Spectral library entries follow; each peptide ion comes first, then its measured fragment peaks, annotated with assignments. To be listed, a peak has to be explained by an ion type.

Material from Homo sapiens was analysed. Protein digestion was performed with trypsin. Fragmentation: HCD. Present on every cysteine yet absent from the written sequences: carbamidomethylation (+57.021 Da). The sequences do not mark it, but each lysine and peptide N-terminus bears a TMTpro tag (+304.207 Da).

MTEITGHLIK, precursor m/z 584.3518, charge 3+
mz 110.071 abund 100.0 (H immonium)
mz 167.092 abund 13.2 (int(GH-CO))
mz 195.087 abund 8.0 (int(GH))
mz 223.155 abund 5.1 (int(HL-CO))
mz 251.150 abund 6.1 (int(HL))
mz 296.135 abund 3.4 (int(TGH))
mz 305.216 abund 6.0 (tag ion)
mz 308.171 abund 4.2 (int(GHL))
mz 407.777 abund 3.7 (y4++)
mz 436.256 abund 7.6 (b1)
mz 451.321 abund 43.7 (y1)
mz 537.304 abund 7.8 (b2)
mz 537.781 abund 18.3 (b7++)
mz 564.404 abund 43.9 (y2)
mz 594.323 abund 4.6 (b8++)
mz 638.349 abund 5.4 (a3)
mz 666.345 abund 40.6 (b3)
mz 677.488 abund 25.2 (y3)
mz 751.433 abund 6.5 (a4)
mz 779.428 abund 15.8 (b4)
mz 814.549 abund 3.9 (y4)
mz 862.468 abund 2.9 (b5-H2O)
mz 880.477 abund 13.2 (b5)
mz 919.487 abund 9.2 (b6-H2O)
mz 937.497 abund 40.8 (b6)
mz 972.615 abund 2.9 (y6)
Match confidence: 0.99

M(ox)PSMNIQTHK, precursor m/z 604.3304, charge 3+
mz 110.071 abund 56.7 (H immonium)
mz 246.090 abund 10.0 (int(MN))
mz 294.694 abund 48.8 (y2++)
mz 305.215 abund 27.0 (tag ion)
mz 345.217 abund 16.0 (y3++)
mz 400.733 abund 15.2 (y4-NH3++)
mz 430.175 abund 20.1 (int(PSMN))
mz 451.321 abund 100.0 (y1)
mz 452.250 abund 74.8 (b1)
mz 572.336 abund 28.3 (b3-CH4SO)
mz 582.999 abund 18.9 (parent-CH4SO+++)
mz 588.379 abund 75.5 (y2)
mz 618.324 abund 10.4 (b3-H2O)
mz 636.334 abund 27.9 (b3)
mz 680.371 abund 17.3 (y9++)
mz 689.427 abund 65.5 (y3)
mz 703.377 abund 27.9 (b4-CH4SO)
mz 767.375 abund 19.5 (b4)
mz 799.478 abund 11.0 (y4-H2O)
mz 800.460 abund 26.9 (y4-NH3)
mz 881.417 abund 52.1 (b5)
mz 994.501 abund 10.8 (b6)
mz 1058.562 abund 12.8 (b7-CH4SO)
Match confidence: 0.99

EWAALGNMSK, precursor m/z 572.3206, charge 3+
mz 157.134 abund 5.1 (int(AL-CO))
mz 159.092 abund 3.1 (W immonium)
mz 171.113 abund 2.9 (int(LG))
mz 172.072 abund 8.1 (int(GN))
mz 185.129 abund 3.8 (int(AL))
mz 285.156 abund 5.7 (int(LGN))
mz 305.215 abund 5.8 (tag ion)
mz 406.263 abund 3.0 (a1)
mz 434.258 abund 28.3 (b1)
mz 451.321 abund 35.9 (y1)
mz 538.353 abund 74.3 (y2)
mz 592.342 abund 5.2 (a2)
mz 620.337 abund 31.3 (b2)
mz 663.379 abund 6.2 (a3)
mz 669.393 abund 13.5 (y3)
mz 691.374 abund 76.5 (b3)
mz 734.416 abund 8.3 (a4)
mz 762.411 abund 100.0 (b4)
mz 766.407 abund 2.8 (y4-NH3)
mz 783.436 abund 5.9 (y4)
mz 823.430 abund 11.5 (y5-NH3)
mz 840.457 abund 9.9 (y5)
mz 875.495 abund 8.4 (b5)
mz 932.516 abund 9.6 (b6)
mz 1046.559 abund 6.0 (b7)
Match confidence: 0.99

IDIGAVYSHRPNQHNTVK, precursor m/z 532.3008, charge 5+
mz 110.071 abund 52.1 (H immonium)
mz 136.075 abund 49.6 (Y immonium)
mz 228.134 abund 17.3 (int(GAV))
mz 305.214 abund 23.0 (tag ion)
mz 390.304 abund 17.1 (a1)
mz 418.298 abund 54.7 (b1)
mz 451.320 abund 100.0 (y1)
mz 550.389 abund 44.0 (y2)
mz 595.653 abund 19.4 (y12+++)
mz 595.987 abund 28.0 (y12+++ iso1)
mz 646.411 abund 18.0 (b3)
mz 651.435 abund 35.3 (y3)
mz 671.363 abund 14.5 (y15+++)
mz 703.430 abund 61.3 (b4)
mz 765.476 abund 26.3 (y4)
mz 774.466 abund 37.4 (b5)
mz 811.444 abund 19.7 (y11++)
mz 811.946 abund 22.7 (y11++ iso1)
mz 892.976 abund 14.7 (y12++)
mz 893.476 abund 22.6 (y12++ iso1)
Match confidence: 0.99